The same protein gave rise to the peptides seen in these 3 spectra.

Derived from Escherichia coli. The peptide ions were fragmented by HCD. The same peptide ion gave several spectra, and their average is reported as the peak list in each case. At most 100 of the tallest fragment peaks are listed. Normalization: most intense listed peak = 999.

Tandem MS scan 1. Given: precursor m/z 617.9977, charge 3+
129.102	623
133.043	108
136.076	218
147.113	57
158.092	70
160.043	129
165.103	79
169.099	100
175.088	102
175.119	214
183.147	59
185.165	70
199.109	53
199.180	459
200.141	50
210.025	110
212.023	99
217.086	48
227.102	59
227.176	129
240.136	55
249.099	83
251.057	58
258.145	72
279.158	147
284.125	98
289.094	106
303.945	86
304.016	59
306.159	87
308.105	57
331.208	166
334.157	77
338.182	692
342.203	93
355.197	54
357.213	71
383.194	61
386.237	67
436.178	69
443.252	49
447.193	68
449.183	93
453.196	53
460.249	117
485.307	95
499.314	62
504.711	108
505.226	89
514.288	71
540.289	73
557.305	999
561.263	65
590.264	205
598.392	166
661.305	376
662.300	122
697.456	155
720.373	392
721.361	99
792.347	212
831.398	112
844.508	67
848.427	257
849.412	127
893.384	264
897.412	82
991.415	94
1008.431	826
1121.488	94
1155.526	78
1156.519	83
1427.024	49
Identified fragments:
* 175.119 = y1
* 331.208 = y3
* 460.249 = y4
* 557.305 = y5
* 279.158 = y5++
* 720.373 = y6
* 848.427 = y7
* 1008.431 = y8
* 1155.526 = y9
* 499.314 = b5
* 598.392 = b6
* 697.456 = b7
* 844.508 = b8
* 158.092 = y1-NH3
* 540.289 = y5-NH3
* 831.398 = y7-NH3
* 991.415 = y8-NH3
* 185.165 = a2
* 240.136 = internal TGV-H2O
* 258.145 = internal TGV
* 284.125 = internal PEG
* 357.213 = internal TGVV
* 383.194 = internal PEGV
* 386.237 = internal KTGV
* 447.193 = internal YPEG
* 133.043 = imm C(cam)
* 136.076 = imm Y
* 1156.519 = y9 isotope
Top hit: VLKTGVVFC(cam)QYPEGVR (99%)

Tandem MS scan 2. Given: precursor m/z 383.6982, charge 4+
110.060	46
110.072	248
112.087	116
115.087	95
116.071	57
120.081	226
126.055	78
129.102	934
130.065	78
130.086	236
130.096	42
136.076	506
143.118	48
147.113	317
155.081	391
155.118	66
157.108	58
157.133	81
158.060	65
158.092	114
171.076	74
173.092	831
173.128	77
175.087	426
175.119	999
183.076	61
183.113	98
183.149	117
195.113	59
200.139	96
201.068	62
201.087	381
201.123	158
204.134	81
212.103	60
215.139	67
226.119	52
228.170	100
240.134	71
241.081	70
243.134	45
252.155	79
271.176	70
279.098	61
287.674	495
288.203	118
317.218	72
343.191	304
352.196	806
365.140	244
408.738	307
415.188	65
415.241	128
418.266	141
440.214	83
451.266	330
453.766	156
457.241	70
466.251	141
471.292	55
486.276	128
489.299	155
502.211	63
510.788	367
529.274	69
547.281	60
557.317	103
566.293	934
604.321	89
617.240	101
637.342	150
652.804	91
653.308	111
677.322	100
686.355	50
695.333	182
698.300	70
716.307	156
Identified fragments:
* 175.119 = y1
* 252.155 = y4++
* 287.674 = y5++
* 352.196 = y6++
* 408.738 = y7++
* 466.251 = y8++
* 652.804 = y11++
* 228.170 = b2
* 716.307 = b6
* 157.108 = y1-H2O
* 158.092 = y1-NH3
* 415.241 = y3-NH3
* 486.276 = y4-NH3
* 557.317 = y5-NH3
* 686.355 = y6-NH3
* 343.191 = y6-H2O++
* 457.241 = y8-H2O++
* 698.300 = b6-H2O
* 502.211 = internal KEED
* 112.087 = imm R-NH3
* 653.308 = y11++ isotope
Top hit: VKEEDDIEAATRR (99%)

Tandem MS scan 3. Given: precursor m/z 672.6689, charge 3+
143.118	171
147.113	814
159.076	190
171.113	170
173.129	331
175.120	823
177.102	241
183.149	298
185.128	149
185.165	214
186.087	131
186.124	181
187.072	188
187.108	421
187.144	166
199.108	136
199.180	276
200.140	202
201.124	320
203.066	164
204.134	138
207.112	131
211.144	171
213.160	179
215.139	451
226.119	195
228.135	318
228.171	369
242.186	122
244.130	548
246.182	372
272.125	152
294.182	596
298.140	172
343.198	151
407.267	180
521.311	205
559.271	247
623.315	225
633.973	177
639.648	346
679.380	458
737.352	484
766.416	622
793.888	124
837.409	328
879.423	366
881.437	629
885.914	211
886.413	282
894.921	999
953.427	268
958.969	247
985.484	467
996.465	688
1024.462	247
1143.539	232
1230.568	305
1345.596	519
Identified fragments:
* 147.113 = y1
* 294.182 = y2
* 407.267 = y3
* 204.134 = y3++
* 521.311 = y4
* 679.380 = y6
* 766.416 = y7
* 881.437 = y8
* 996.465 = y9
* 1143.539 = y10
* 1230.568 = y11
* 1345.596 = y12
* 737.352 = y13++
* 793.888 = y14++
* 837.409 = y15++
* 894.921 = y16++
* 958.969 = y17++
* 639.648 = y17+++
* 228.171 = b2
* 343.198 = b3
* 885.914 = y16-H2O++
* 886.413 = y16-NH3++
* 211.144 = b2-NH3
* 159.076 = internal SA
* 173.129 = internal SL-CO
* 186.087 = internal AN
* 200.140 = internal NL-CO
* 201.124 = internal SL
* 203.066 = internal DS
* 228.135 = internal NL
* 242.186 = internal LK
* 244.130 = internal KD
Top hit: VKDSLKDSFDDSSANLFK (99%)

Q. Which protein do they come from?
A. PTS system mannitol-specific EIICBA component (mtlA, P00550).

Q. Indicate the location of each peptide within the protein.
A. VKEEDDIEAATRR (339-351), VKDSLKDSFDDSSANLFK (478-495), VLKTGVVFCQYPEGVR (563-578).

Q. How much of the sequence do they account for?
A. 47 of 637 residues covered (7%).